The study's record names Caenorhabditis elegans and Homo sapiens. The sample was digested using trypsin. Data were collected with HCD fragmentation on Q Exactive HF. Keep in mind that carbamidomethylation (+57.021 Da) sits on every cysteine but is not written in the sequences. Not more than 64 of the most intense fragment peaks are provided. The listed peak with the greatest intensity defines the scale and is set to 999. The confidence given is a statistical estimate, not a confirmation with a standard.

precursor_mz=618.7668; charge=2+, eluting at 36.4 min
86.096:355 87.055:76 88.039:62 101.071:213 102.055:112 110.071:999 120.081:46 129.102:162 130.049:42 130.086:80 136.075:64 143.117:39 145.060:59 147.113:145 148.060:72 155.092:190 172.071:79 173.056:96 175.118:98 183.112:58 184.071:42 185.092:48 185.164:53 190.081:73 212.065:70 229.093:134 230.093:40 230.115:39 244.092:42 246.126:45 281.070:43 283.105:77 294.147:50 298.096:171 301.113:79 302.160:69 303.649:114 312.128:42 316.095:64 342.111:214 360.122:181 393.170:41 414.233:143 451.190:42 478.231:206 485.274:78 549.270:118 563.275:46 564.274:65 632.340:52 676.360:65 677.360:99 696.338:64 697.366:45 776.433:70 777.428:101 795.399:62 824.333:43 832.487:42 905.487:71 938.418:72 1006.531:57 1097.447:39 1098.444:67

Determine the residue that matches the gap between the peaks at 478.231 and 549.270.
The gap equals 71.039 and corresponds to alanine (A), which has a residue mass of 71.037.

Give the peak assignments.
* 102.06 = a1
* 120.08 = Imm-F
* 129.10 = y1-H2O
* 130.09 = y1-NH3
* 136.08 = Imm-Y
* 147.11 = y1
* 294.15 = y2
* 360.12 = b3-H2O
* 414.23 = y4-CH4SO
* 478.23 = y4
* 485.27 = y5-CH4SO
* 549.27 = y5
* 632.34 = y6-CH4SO
* 696.34 = y6
* 795.40 = y7-CH4SO

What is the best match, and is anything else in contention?
ETM[Oxidation]YFAPSM[Oxidation]K, probability 99%

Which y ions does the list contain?
y1, y2, y4, y5 and y6.

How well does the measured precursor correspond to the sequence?
The expected m/z is 618.7674, making the error -1.0 ppm.

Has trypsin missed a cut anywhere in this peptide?
It has none.

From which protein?
H/ACA ribonucleoprotein complex non-core subunit NAF1 (NAF1, Q96HR8, Homo sapiens), residues 271 to 280.